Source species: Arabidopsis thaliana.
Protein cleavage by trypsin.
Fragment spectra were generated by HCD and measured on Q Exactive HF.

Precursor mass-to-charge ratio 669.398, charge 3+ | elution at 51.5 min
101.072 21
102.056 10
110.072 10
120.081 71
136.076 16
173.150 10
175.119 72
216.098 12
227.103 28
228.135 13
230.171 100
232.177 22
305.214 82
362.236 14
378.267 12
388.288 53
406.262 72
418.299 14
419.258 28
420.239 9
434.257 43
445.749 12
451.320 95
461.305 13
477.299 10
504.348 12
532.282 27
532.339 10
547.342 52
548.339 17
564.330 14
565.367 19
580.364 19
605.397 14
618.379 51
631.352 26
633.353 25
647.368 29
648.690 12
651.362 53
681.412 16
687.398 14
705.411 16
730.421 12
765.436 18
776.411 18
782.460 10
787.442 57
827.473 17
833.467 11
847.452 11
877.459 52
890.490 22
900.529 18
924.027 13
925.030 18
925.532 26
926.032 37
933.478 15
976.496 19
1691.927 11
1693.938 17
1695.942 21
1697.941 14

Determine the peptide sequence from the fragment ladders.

Precursor m/z = 669.398, charge = 3+, neutral mass = 2005.172 Da.

Here is the b series, read from the N-terminus and starting from a proton (1.007):
b1 419.258: +418.251 = N with the terminal +304.21
b2 532.339: +113.081 = L/I
b3 647.368: +115.029 = D
b4 776.411: +129.043 = E
b5 847.452: +71.041 = A
b6 976.496: +129.044 = E
Between the last b ion and the whole peptide (MH+ - H2O): 1011.67 = unidentified residues

Partial sequence: [+304.2071]-NLDEAE[gap 1011.67]. Any L could be I.

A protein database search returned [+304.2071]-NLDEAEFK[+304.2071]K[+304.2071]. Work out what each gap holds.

FK[+304.2071]K[+304.2071] weighs 1011.673, for the gap of 1011.67.
Whole peptide: calculated 2005.167 Da, measured 2005.172.

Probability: 99%
Annotation:
* 451.320 = y1 +K[+304.2071]
* 580.364 = y4++ +EFK[+304.2071]
* 419.258 = b1 +[+304.2071]-N
* 532.339 = b2 +L
* 647.368 = b3 +D
* 776.411 = b4 +E
* 847.452 = b5 +A
* 976.496 = b6 +E
* 504.348 = a2
* 102.056 = imm(E)
* 120.081 = imm(F)
* 305.214 = cleaved tag
Likely also present: [+304.2071]-TASSPEVQIGVVGAGTAR (3+, m/z 668.70): y1 175.119, b2 477.299, y6 532.282, b3 564.330, y7 631.352, b4 651.362, y8 730.421, y9 787.442, b6 877.459, y10 900.529